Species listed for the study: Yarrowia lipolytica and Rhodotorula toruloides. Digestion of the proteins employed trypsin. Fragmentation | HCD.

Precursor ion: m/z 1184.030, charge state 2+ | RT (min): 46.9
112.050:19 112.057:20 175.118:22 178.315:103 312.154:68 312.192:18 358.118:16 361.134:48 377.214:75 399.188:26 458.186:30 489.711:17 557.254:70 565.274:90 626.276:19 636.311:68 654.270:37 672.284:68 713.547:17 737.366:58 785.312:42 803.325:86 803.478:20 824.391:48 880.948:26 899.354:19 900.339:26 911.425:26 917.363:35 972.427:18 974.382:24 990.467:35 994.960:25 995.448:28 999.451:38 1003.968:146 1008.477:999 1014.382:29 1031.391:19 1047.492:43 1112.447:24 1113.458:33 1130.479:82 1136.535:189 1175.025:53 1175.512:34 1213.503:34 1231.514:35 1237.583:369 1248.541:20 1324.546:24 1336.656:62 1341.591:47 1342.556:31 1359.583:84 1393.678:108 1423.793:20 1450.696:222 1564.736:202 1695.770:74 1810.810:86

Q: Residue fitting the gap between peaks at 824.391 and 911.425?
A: The match is serine (S): gap 87.034, residue mass 87.032.

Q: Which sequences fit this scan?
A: ASDSPVDMNGGVTQPSSTAGMTTR, confident

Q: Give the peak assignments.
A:
175.118 → y1
312.154 → PVD internal
361.134 → b4
377.214 → y3
399.188 → DSPV internal
458.186 → b5
557.254 → b6
565.274 → y5
636.311 → y6
654.270 → b7-H2O
672.284 → b7
737.366 → y7
785.312 → b8-H2O
803.325 → b8
824.391 → y8
899.354 → b9-H2O
900.339 → b9-NH3
911.425 → y9
917.363 → b9
974.382 → b10
990.467 → y10-H2O
994.960 → y20-H2O^2
995.448 → y20-NH3^2
1003.968 → y20^2
1008.477 → y10
1014.382 → b11-NH3
1047.492 → y21^2
1113.458 → b12-NH3
1130.479 → b12
1136.535 → y11
1175.025 → p-H2O^2
1175.512 → p-NH3^2
1213.503 → b13-H2O
1231.514 → b13
1237.583 → y12
1336.656 → y13
1341.591 → b14-H2O
1342.556 → b14-NH3
1359.583 → b14
1393.678 → y14
1450.696 → y15
1564.736 → y16
1695.770 → y17
1810.810 → y18

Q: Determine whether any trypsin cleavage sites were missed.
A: Count: 0.

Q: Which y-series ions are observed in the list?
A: y1, y3, y5, y6, y7, y8, y9, y10, y11, y12, y13, y14, y15, y16, y17, y18, y20 and y21.

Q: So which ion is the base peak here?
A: The annotation at m/z 1008.477 is y10, which stands for the last 10 residues (PSSTAGMTTR), charge 1+.

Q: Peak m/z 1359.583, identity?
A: Ion b14 is the peak at m/z 1359.583: the first 14 residues (ASDSPVDMNGGVTQ), charge 1+.